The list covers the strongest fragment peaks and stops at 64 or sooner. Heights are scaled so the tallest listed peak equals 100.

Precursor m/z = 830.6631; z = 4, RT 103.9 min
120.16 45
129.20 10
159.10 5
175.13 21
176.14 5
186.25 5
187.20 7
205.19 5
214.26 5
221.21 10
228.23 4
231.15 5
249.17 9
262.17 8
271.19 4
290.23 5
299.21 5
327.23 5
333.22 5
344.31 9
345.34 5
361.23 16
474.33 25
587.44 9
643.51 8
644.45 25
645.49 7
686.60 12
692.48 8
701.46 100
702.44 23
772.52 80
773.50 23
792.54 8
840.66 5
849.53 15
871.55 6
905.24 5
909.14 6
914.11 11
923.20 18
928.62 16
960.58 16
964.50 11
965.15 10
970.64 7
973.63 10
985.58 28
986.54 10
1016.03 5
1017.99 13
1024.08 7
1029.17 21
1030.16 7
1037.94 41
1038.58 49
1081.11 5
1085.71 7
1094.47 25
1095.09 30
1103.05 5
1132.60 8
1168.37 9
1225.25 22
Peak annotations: 175.13 (y1); 290.23 (y2); 361.23 (y3); 474.33 (y4); 587.44 (y5); 644.45 (y6); 701.46 (y7); 772.52 (y8); 871.55 (y9); 928.62 (y10); 985.58 (y11); 249.17 (b2); 849.53 (b15++); 923.20 (b16++); 973.63 (b17++); 1037.94 (b18++); 692.48 (b18+++); 1168.37 (b20++); 1225.25 (b22++); 231.15 (b2-H2O); 914.11 (b16-H2O++); 964.50 (b17-H2O++); 1029.17 (b18-H2O++); 221.21 (a2); 344.31 (b3-H2O or y3-NH3); 792.54 (b14++ or b7); 1094.47 (y21++ or b19++); 120.16 (imm. F); 645.49 (y6 13C); 702.44 (y7 13C); 773.50 (y8 13C); 986.54 (y11 13C)
Peptide call: FTLEDADALRQHDANFTELFGGVAGGLIADR (confident)
Mass error: -1.1 ppm
Explained intensity: 70%
Bonds covered: 16 of 30
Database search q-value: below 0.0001
Protein: Uncharacterized protein (SPN3US_0252, G5DEZ5)
Neutral mass: 3318.623 Da
Stretches of unproven order: F1-T2, L3-N15, L19-F20

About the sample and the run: organism=Salmonella phage SPN3US. Sample details: material: cells; medium: M9CA medium with glucose. Protein cleavage by trypsin. Data acquired on Orbitrap Fusion Lumos. Low-resolution MS/MS; allow 0.5 m/z on fragment masses.